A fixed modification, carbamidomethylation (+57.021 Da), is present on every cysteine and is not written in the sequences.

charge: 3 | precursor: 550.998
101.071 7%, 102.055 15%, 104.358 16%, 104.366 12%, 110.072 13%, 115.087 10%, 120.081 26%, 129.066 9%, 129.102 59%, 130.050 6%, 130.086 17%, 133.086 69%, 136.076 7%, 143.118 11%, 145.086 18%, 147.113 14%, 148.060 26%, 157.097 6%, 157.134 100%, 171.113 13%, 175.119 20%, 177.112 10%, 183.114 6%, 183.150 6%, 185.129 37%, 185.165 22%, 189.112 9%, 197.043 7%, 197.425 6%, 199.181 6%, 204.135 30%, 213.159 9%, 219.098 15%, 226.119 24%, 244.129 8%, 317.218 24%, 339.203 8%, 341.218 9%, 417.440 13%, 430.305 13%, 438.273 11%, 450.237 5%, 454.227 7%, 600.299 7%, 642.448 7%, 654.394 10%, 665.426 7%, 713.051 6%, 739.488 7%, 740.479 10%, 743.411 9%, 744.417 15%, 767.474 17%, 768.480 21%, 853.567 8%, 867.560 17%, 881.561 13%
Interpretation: ALVDKEQPQLVILGK
Estimated confidence: 0.99
Molecular formula: C75H131N19O22 | Monoisotopic mass: 1649.9716 Da | Intensity explained: 42% | Cleavages seen: 7 of 14 | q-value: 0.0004 | Measured neutral mass: 1649.972 Da
Fragment annotation: 101.071 immonium Q, 102.055 immonium E, 129.102 y1-H2O, 130.086 y1-NH3, 147.113 y1, 157.134 a2, 185.129 b2, 204.135 y2, 317.218 y3, 339.203 internal-PQL, 341.218 internal-QLV, 430.305 y4, 438.273 internal-PQLV, 642.448 y6, 744.417 b14-NH3 2+, 867.560 y8

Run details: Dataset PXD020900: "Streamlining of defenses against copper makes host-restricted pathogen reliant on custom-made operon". This sample is of Bordetella bronchiseptica origin. Experimental condition: material: cells; medium: Stainer-Scholte medium. The digesting enzyme was trypsin. Instrument = Q Exactive.